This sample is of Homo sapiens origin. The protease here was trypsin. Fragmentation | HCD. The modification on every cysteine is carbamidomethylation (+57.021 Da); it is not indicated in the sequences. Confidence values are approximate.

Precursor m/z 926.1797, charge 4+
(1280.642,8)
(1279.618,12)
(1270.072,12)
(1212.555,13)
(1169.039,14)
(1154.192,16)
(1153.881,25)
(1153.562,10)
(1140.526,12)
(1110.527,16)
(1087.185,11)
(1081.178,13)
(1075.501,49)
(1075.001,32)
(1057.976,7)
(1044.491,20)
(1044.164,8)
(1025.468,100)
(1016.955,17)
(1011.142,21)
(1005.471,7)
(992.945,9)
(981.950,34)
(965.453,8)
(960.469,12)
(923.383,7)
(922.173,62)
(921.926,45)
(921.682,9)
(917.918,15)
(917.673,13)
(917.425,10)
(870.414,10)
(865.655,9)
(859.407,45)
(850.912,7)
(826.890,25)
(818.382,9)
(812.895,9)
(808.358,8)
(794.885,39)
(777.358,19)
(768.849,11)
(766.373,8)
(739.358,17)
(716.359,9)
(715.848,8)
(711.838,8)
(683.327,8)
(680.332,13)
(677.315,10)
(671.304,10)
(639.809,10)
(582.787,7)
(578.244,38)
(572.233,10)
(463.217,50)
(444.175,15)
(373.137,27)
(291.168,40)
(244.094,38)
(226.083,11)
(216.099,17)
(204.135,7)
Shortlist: {"NEEAQVHDKLNSGMVSNMEGTAGGERPSVVN(+0.98)GDSGK": "99%"}
Modified residues: deamidation on N31 | Calculated monoisotopic mass: 3700.6693 Da | Error: +5.5 ppm | Intensity explained: 83% | Bond coverage: 25 of 35 | Species: Homo sapiens | Neutral mass: 3700.690 Da | Stretches of unproven order: N1-E2, K9-L10, N17-M18, G23-R26, P27-V29, G32-D33, G35-K36
Marked peaks: y2 (204.14), a2 (216.10), b2-H2O (226.08), b2 (244.09), y3 (291.17), b3 (373.14), b4 (444.18), y5 (463.22), b5 (572.23), y6 (578.24), b10++ (582.79), b11++ (639.81), b6 (671.30), y7 (677.32), y14++ (680.33), b12++ (683.33), b13++ (711.84), y15++ (715.85), y16++ (766.37), b14-NH3++ (768.85), b14++ (777.36), y17++ (794.89), b7 (808.36), b15-NH3++ (818.38), b15++ (826.89), y18++ (859.41), b16++ (870.41), precursor-H2O++++ (921.68), precursor-NH3++++ (921.93), precursor-NH3++++ 13C (922.17), b8 (923.38), y10 (960.47), y29+++ (965.45), y20++ (981.95), b18++ (992.95), y30+++ (1011.14), y21-NH3++ (1016.96), y21++ (1025.47), y31+++ (1044.16), y31+++ 13C (1044.49), y22++ (1075.00), y22++ 13C (1075.50), y33+++ (1110.53), y23++ (1140.53), y24++ (1169.04), y25++ (1212.56)